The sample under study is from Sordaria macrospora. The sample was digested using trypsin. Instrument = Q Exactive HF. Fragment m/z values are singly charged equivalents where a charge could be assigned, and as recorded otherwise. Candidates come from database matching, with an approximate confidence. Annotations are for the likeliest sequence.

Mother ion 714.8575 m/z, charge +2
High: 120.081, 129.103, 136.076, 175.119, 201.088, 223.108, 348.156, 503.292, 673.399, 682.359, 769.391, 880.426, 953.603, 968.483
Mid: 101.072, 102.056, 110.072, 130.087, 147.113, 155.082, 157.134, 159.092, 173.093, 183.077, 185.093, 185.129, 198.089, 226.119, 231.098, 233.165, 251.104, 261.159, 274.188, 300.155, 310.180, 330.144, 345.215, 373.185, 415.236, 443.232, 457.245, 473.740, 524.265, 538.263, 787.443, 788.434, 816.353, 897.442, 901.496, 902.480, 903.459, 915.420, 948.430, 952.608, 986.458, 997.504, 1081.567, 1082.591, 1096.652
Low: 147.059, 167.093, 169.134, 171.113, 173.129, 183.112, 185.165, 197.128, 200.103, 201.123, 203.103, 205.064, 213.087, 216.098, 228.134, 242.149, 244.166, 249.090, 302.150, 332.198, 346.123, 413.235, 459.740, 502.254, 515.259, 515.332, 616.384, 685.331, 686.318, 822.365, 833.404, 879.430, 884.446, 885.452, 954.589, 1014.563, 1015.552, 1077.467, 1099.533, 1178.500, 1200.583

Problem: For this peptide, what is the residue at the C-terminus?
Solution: K = lysine.

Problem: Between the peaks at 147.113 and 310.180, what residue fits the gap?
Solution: Gap of 163.067 observed, consistent with residue mass 163.063 for tyrosine (Y).

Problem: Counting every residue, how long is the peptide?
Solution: The peptide is 12 residues long.

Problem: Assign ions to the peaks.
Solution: 147.113 = y1; 310.180 = y2; 457.245 = y3; 682.359 = y5; 769.391 = y6; 897.442 = y7; 968.483 = y8; 1081.567 = y9; 201.088 = b2; 348.156 = b3; 129.103 = y1-H2O; 130.087 = y1-NH3; 879.430 = y7-H2O; 880.426 = y7-NH3; 183.077 = b2-H2O; 330.144 = b3-H2O; 443.232 = b4-H2O; 102.056 = a1; 173.093 = a2; 332.198 = int. AFL; 373.185 = int. PQF; 101.072 = imm. Q; 120.081 = imm. F; 136.076 = imm. Y

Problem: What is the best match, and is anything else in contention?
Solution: EAFLAQSPQFYK - 0.90

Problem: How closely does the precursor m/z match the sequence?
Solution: The theoretical m/z is 714.8615, which gives an error of -5.6 ppm.

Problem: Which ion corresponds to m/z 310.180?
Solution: m/z 310.180 is labelled y2, which refers to the last 2 residues (YK), charge 1+.